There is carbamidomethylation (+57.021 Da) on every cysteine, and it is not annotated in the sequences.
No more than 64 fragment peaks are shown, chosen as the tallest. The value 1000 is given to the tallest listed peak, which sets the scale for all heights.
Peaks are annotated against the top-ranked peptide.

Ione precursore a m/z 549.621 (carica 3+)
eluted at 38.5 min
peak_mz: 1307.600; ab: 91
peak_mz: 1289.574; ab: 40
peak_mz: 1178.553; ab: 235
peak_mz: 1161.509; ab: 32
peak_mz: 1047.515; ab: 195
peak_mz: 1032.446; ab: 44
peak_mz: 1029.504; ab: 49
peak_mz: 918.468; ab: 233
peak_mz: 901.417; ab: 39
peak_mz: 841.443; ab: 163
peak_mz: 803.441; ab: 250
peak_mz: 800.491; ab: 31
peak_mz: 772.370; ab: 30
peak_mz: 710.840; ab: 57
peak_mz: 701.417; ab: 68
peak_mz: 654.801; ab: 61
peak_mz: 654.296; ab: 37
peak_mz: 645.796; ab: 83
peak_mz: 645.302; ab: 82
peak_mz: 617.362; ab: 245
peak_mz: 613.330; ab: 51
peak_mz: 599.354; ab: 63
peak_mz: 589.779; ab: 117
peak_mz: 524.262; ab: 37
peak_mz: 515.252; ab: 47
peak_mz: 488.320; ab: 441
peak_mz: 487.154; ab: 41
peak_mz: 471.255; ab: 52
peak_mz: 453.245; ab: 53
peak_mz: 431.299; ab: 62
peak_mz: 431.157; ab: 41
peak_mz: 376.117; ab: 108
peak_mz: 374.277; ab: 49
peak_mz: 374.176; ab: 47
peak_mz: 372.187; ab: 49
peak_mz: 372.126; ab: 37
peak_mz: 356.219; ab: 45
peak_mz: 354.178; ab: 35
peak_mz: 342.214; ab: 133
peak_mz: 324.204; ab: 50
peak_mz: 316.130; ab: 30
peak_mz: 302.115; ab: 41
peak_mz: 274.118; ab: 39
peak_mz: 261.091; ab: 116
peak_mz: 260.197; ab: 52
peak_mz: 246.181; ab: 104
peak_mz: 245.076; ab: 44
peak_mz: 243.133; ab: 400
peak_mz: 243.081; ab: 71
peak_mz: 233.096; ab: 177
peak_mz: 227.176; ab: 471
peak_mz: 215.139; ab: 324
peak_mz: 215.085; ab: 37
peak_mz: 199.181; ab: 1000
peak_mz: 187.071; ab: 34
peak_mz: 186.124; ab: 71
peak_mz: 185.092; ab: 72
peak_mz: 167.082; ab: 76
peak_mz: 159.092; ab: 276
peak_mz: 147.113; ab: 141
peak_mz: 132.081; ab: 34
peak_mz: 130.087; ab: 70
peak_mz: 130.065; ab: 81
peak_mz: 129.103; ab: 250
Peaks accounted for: 199.181 a2, 227.176 b2, 488.320 y5, 243.133 internal IE, 215.139 internal IE-CO, 159.092 immonium W, 803.441 y7, 129.103 y1-H2O, 617.362 y6, 1178.553 y10, 918.468 y8, 1047.515 y9, 233.096 internal EM-CO, 147.113 y1, 342.214 internal GGKV, 589.779 y10 2+, 261.091 internal EM, 376.117 internal MED, 246.181 y2, 1307.600 y11, 645.302 y11-H2O 2+, 243.081 internal EM-H2O, 186.124 internal GK, 130.087 y1-NH3, 599.354 y6-H2O, 431.299 y4, 710.840 y12 2+, 1029.504 y9-H2O, 374.277 y3, 372.187 internal EGGK, 374.176 internal IEM, 515.252 y9-H2O 2+, 356.219 internal LIE, 245.076 internal ED, 431.157 internal EDW, 302.115 internal DW, 1289.574 y11-H2O, 274.118 internal DW-CO, 654.296 y11 2+, 524.262 y9 2+, 187.071 internal EG, 316.130 internal WE
Best candidate: LLIEMEDWEGGKVK
Confidence: firm, 99%
Modifications: none; Calculated mass: 1645.8385 Da; Explained intensity: 84%; Bonds covered: 12 of 13; Observed mass: 1645.841 Da

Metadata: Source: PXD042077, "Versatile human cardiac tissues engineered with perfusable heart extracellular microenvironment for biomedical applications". The sample was prepared from Sus scrofa domesticus. Conditions of this sample: material: decellularized heart extracellular matrix hydrogel. Proteins were cut into peptides with trypsin. Run on Q Exactive HF, fragmented with HCD.